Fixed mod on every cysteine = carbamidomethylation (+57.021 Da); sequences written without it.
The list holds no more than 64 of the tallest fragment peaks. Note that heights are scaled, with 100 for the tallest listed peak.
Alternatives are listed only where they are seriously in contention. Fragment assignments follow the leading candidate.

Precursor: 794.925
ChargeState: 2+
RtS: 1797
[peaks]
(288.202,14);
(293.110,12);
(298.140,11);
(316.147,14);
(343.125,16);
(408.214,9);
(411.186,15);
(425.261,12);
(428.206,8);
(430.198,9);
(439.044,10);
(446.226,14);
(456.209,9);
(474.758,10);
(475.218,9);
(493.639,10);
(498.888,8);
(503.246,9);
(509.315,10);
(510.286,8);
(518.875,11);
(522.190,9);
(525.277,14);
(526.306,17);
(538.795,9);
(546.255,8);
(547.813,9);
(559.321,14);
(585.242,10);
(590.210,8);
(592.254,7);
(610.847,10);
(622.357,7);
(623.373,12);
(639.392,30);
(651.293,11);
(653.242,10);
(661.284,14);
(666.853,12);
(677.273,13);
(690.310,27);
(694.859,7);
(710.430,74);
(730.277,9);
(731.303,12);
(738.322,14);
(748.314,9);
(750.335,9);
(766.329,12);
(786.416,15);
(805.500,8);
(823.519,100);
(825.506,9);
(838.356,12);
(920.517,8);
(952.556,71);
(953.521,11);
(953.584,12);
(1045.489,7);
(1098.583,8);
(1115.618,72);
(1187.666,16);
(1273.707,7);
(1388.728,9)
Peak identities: y2+ = 288.202; YE internal = 293.110; b3-H2O+ = 298.140; b3+ = 316.147; y3+ = 425.261; b5-H2O+ = 456.209; y4+ = 526.306; y5-NH3+ = 622.357; y5+ = 639.392; y12++ = 694.859; y6+ = 710.430; b7-H2O+ = 748.314; b7+ = 766.329; p-NH3++ = 786.416; y7-H2O+ = 805.500; y7+ = 823.519; y8+ = 952.556; y9-NH3+ = 1098.583; y9+ = 1115.618; y12+ = 1388.728
Suggested sequence: LSDSAYEIALTHIR (0.99)
Mods: none
Backbone bonds with an ion: 10 of 13
Measured neutral mass: 1587.835 Da
Order taken from the database: L1-S2, S4-A5, I13-R14

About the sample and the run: The sample comes from Nicotiana benthamiana. Agroinfiltrated leaves; biotin 200 µM for 6 h; RIPA lysis, desalting, streptavidin bead enrichment, on-bead trypsin digestion; nanoElute 2 with timsTOF Pro 2, DDA. Anti-Flag immunoprecipitation runs on Q Exactive Plus. Sample conditions: material: leaf; treatment: TurboID-EYFP-p14 (bait); extract: streptavidin enrichment of biotinylated proteins; dose: 200 µM biotin; time: 40 h post-infiltration plus 6 h biotin; method: timsTOF Pro 2, DDA. Enzyme: trypsin.